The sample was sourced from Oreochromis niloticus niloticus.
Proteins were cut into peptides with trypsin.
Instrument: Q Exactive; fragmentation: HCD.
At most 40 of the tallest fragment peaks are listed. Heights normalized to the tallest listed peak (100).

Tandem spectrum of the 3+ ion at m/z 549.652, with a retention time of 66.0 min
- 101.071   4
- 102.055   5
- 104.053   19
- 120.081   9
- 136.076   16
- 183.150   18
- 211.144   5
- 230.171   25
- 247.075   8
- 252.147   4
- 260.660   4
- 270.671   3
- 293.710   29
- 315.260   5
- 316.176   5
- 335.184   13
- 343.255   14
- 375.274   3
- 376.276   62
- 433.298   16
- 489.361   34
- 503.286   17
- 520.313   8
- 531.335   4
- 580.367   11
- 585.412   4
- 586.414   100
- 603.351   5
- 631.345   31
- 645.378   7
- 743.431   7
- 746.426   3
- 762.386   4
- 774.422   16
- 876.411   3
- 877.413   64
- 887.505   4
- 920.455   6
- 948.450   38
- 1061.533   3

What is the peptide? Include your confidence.
(+229.16)-IC(+57.02)QMDAIPLK(+229.16)
Assignment confidence: 0.99

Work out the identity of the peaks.
y1+ 376.28, y2+ 489.36, y3+ 586.41, y3++ 293.71, b1+ 343.26, b2+ 503.29, b3+ 631.35, b4+ 762.39, b5+ 877.41, b6+ 948.45, b7+ 1061.53, a1+ 315.26, a3+ 603.35, a6+ 920.46, internal IP-CO 183.15, internal IP 211.14, internal MD 247.08, Imm-Q 101.07, Imm-M 104.05, cleaved tag 230.17

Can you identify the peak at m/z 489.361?
The ion y2+ accounts for m/z 489.361: the last 2 residues (LK), charge 1+.

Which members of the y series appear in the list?
y1, y2 and y3.

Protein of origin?
C-type lectin domain containing 1 (LOC100691737, A0A669D468), residues 205 to 214.

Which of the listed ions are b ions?
b1, b2, b3, b4, b5, b6 and b7.